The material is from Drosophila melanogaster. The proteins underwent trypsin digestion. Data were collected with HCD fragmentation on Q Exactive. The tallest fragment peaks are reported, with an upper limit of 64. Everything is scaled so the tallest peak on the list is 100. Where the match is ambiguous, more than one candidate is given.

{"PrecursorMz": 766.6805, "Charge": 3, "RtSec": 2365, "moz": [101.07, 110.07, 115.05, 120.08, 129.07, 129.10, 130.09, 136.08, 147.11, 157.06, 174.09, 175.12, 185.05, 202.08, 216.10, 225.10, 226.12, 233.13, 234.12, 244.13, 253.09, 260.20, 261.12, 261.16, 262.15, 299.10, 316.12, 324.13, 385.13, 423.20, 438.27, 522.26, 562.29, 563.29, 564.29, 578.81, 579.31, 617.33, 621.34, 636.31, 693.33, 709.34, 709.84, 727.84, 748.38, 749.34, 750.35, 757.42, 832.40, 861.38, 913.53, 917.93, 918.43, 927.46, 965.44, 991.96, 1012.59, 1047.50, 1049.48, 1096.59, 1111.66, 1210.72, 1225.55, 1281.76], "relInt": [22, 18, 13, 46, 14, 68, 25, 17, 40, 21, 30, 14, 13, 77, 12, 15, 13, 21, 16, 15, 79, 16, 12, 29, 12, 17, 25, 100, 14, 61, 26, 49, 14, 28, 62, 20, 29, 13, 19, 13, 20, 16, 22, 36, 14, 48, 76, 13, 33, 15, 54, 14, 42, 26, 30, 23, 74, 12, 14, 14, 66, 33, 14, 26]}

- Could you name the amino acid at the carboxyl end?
  K, lysine.

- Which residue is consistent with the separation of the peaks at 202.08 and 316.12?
  They sit 114.04 apart, and that matches asparagine (N) (residue mass 114.04).

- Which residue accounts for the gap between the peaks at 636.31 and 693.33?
  Measured gap 57.02 versus residue mass 57.02: a match to glycine (G).

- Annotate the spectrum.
  147.11 → y1 +K
261.16 → y2 +N
233.13 → y4(2+) +GF
522.26 → y5 +G
636.31 → y7 +GG
693.33 → y8 +G
750.35 → y9 +G
965.44 → y11 +SQ
1225.55 → y13 +PY
832.40 → y17(2+)
918.43 → y19(2+) +GN[+0.9840]
991.96 → y20(2+) +F
202.08 → b2 +NS
316.12 → b3 +N
129.10 → y1-H2O
130.09 → y1-NH3
244.13 → y2-NH3
861.38 → y10-NH3
185.05 → b2-NH3
299.10 → b3-NH3
174.09 → a2
101.07 → immonium Q
120.08 → immonium F
136.08 → immonium Y

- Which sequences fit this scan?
  NSNFGN[+0.9840]NRPAPYSQGGGGGGFNK
Estimated confidence: high, 90%
Runners-up: NSNFGNN[+0.9840]RPAPYSQGGGGGGFNK, very low, 5%

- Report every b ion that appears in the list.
  b2 and b3.

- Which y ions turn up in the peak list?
  y1, y2, y4, y5, y7, y8, y9, y11, y13, y17, y19 and y20.

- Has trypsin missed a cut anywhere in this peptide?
  Missed cleavages: none.

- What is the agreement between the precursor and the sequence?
  From the calculated m/z, 766.6809, an error of -0.6 ppm follows.